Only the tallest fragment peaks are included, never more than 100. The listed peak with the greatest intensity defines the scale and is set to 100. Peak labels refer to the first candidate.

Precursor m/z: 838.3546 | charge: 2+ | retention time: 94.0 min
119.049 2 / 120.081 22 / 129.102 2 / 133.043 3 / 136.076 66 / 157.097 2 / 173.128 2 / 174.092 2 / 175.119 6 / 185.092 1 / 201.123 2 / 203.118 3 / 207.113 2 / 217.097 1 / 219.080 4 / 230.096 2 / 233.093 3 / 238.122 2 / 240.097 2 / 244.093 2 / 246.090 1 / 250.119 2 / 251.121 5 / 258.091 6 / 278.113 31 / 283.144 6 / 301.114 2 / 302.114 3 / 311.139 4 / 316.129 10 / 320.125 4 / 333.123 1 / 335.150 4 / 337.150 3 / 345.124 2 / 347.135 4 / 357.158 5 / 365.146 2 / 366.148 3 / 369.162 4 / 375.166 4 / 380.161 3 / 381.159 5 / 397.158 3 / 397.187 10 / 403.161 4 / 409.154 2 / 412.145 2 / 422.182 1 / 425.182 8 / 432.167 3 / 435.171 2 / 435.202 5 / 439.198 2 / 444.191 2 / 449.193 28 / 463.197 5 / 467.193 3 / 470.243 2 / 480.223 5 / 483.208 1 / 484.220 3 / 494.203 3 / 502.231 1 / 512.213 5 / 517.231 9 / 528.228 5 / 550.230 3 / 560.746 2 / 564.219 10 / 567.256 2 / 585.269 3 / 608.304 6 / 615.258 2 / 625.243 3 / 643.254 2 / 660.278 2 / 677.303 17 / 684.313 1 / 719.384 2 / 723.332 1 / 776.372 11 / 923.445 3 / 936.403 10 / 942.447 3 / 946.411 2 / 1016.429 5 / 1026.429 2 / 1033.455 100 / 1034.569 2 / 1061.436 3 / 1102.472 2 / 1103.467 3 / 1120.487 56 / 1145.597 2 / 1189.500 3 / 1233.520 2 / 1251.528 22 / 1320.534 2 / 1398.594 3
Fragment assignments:
175.12: y1
335.15: y2
449.19: y3
564.22: y4
677.30: y5
776.37: y6
936.40: y7
1033.46: y8
517.23: y8++
1120.49: y9
560.75: y9++
1251.53: y10
1398.59: y11
278.11: b3
425.18: b4
643.25: b6
432.17: y3-NH3
660.28: y5-NH3
1016.43: y8-NH3
1102.47: y9-H2O
1103.47: y9-NH3
1233.52: y10-H2O
625.24: b6-H2O
250.12: a3
397.19: a4
615.26: a6
157.10: int(SP-CO)
185.09: int(SP)
219.08: int(MS)
230.10: int(PC[+57.0215]-CO)
258.09: int(PC[+57.0215])
283.14: int(YF-CO)
311.14: int(YF)
345.12: int(SPC[+57.0215])
357.16: int(PC[+57.0215]V)
366.15: int(FMS)
444.19: int(SPC[+57.0215]V)
470.24: int(PC[+57.0215]VL)
585.27: int(PC[+57.0215]VLD)
120.08: Imm-F
133.04: Imm-C(cam)
136.08: Imm-Y
Putative peptide: GGYFMSPC[+57.0215]VLDNC[+57.0215]R 0.99
Elemental formula: C70H106N20O22S3
Explained intensity: 75%
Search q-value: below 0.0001
Protein match: Aldehyde dehydrogenase 9 family, member A1a, tandem duplicate 2 (LOC127350611, A0A8P4JYZ5)
Position in protein: 421-434
Residues the ladder does not order: G1-Y3

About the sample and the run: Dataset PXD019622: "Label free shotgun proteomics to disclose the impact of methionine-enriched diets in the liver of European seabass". Sampled organism(s): Dicentrarchus labrax. Liver protein extracted in urea/thiourea/CHAPS, 2-D cleanup, SP3 preparation, Trypsin/LysC digestion; nanoLC on 50 cm C18 EASY-Spray column coupled to Q Exactive, positive DDA top-10 HCD; TOP3 precursor-intensity label-free quantification. Experimental condition: material: liver; time: 85 days of feeding. The proteins underwent trypsin digestion. Mass spectrometer: Q Exactive.